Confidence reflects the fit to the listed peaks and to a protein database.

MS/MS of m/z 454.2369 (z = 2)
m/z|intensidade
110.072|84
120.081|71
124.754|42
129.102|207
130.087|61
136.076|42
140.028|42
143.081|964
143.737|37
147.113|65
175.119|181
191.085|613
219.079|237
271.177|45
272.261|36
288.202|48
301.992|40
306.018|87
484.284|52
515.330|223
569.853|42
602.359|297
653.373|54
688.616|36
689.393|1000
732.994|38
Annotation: 175.119 y1, 191.085 a2, 219.079 b2, 271.177 y2-NH3, 288.202 y2, 515.330 y5, 602.359 y6, 689.393 y7
Match: SMSSGGILR (prob. 0.99)
Mods: none; Elemental formula: C36H66N12O13S; Calculated mass: 906.4593 Da; Backbone bonds with an ion: 5 of 8; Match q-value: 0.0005; Source protein: Lipopolysaccharide-responsive and beige-like anchor protein (LRBA, P50851); Protein positions: 1433-1441; Protein's organism: Homo sapiens; Neutral mass: 906.459 Da

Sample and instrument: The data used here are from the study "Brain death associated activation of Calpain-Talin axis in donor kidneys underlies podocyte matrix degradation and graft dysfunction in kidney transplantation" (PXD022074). The sample was prepared from Homo sapiens. Sample details: run type: fraction series; material: kidney cortex biopsy, pooled; fraction: gel slice 03. Proteolysis was carried out with trypsin. Measured on Q Exactive HF.